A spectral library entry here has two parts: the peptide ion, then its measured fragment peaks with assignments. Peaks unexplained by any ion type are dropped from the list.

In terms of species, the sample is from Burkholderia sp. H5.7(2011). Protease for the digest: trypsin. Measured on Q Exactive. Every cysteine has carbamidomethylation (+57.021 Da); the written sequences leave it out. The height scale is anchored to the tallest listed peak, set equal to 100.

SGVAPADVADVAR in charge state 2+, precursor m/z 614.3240
141.102 15 internal AP-CO
143.118 3 internal VA-CO
145.061 4 b2
169.097 13 internal AP
171.113 2 internal VA
175.120 9 y1
216.135 4 a3
226.119 2 b3-H2O
228.135 2 internal GVA
240.134 2 internal APA
244.130 76 b3
246.156 3 y2
284.124 10 internal PAD
287.172 4 a4
297.156 2 b4-H2O
315.167 11 b4
345.225 16 y3
355.160 2 internal APAD
383.191 4 internal PADV
454.233 3 internal PADVA
457.241 37 y9++
460.251 5 y4
492.760 7 y10++
531.289 16 y5
561.795 3 y12-H2O++
630.357 20 y6
745.385 25 y7
816.423 23 y8
896.449 3 y9-NH3
913.476 100 y9
984.512 16 y10
Estimated probability: 0.99

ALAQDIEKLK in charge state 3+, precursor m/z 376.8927
84.045 5 imm. E-H2O
84.081 13 imm. K-NH3
86.097 100 imm. L/I
101.071 6 imm. Q
129.102 25 y1-H2O
130.086 9 y1-NH3
147.113 12 y1
157.133 77 a2
172.107 2 internal AQ-CO
185.128 20 b2
200.103 18 internal AQ
201.123 4 internal DI-CO
229.118 2 internal DI
240.136 9 internal EK-H2O
242.185 4 y2-H2O
244.092 2 internal QD
258.144 5 internal EK
260.197 7 y2
315.129 8 internal AQD
315.712 1 y5++
358.161 2 internal DIE
371.229 4 internal IEK
388.291 8 y3
428.253 14 y7-H2O++
428.744 21 y7-NH3++
472.773 15 y8++
486.256 2 internal DIEK
499.320 2 y4-H2O
517.333 12 y4
630.417 11 y5
745.445 41 y6
856.482 8 y7-NH3
873.501 4 y7
Estimated probability: 0.99